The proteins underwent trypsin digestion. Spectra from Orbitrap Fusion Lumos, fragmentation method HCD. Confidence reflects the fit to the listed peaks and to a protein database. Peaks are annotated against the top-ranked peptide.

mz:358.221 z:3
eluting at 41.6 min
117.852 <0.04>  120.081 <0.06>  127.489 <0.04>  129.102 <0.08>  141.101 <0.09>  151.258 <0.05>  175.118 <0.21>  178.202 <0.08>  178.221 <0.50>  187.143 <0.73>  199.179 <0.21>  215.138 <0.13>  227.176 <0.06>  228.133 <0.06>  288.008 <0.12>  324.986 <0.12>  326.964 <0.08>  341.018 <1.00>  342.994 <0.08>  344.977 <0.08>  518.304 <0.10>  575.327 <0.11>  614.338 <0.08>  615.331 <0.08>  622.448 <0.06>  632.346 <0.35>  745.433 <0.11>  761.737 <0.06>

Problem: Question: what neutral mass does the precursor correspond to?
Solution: By the relation M = (m/z − 1.00728) × 3, M is 1071.641 Da.

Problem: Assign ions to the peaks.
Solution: 175.12 = y1 +R, 518.30 = y3 +TK(+114.04), 632.35 = y4 +N, 745.43 = y5 +L, 215.14 = b2 +TI, 614.34 = y4-18, 615.33 = y4-17, 187.14 = a2

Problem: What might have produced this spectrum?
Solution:
1) TILLNTK(+114.04)R, 99%

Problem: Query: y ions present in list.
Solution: y1, y3, y4 and y5.

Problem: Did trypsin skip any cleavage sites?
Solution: No site was missed.